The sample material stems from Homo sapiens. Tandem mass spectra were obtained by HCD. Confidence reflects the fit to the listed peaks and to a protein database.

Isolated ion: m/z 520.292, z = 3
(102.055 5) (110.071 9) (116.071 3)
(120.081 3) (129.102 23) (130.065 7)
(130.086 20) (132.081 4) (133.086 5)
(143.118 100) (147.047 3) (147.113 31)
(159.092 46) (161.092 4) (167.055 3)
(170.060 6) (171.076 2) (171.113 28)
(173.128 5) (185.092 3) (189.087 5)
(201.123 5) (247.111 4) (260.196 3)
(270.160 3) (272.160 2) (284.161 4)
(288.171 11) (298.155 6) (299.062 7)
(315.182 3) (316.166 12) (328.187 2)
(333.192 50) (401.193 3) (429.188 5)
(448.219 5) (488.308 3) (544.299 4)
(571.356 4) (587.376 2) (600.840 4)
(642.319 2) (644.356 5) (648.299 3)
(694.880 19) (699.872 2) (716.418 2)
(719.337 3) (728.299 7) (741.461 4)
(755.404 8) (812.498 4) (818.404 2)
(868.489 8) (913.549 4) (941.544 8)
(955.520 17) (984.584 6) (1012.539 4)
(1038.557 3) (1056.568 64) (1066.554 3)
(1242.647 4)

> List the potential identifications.
AVTSILRVAAEDWK [0.99]

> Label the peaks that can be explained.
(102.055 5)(immonium E) (110.071 9)(none) (116.071 3)(none)
(120.081 3)(none) (129.102 23)(y1-H2O) (130.065 7)(none)
(130.086 20)(y1-NH3) (132.081 4)(none) (133.086 5)(none)
(143.118 100)(a2) (147.047 3)(none) (147.113 31)(y1)
(159.092 46)(immonium W) (161.092 4)(internal TS-CO) (167.055 3)(none)
(170.060 6)(none) (171.076 2)(internal TS-H2O) (171.113 28)(b2)
(173.128 5)(internal VT-CO) (185.092 3)(none) (189.087 5)(internal TS)
(201.123 5)(internal VT) (247.111 4)(none) (260.196 3)(none)
(270.160 3)(none) (272.160 2)(b3) (284.161 4)(none)
(288.171 11)(none) (298.155 6)(none) (299.062 7)(none)
(315.182 3)(y2-H2O) (316.166 12)(y2-NH3) (328.187 2)(none)
(333.192 50)(y2) (401.193 3)(y7-NH3++) (429.188 5)(none)
(448.219 5)(y3) (488.308 3)(none) (544.299 4)(y9++)
(571.356 4)(none) (587.376 2)(none) (600.840 4)(y10++)
(642.319 2)(none) (644.356 5)(y11++) (648.299 3)(y5)
(694.880 19)(y12++) (699.872 2)(none) (716.418 2)(none)
(719.337 3)(y6) (728.299 7)(none) (741.461 4)(b7)
(755.404 8)(none) (812.498 4)(none) (818.404 2)(y7)
(868.489 8)(none) (913.549 4)(none) (941.544 8)(none)
(955.520 17)(none) (984.584 6)(none) (1012.539 4)(none)
(1038.557 3)(none) (1056.568 64)(none) (1066.554 3)(none)
(1242.647 4)(none)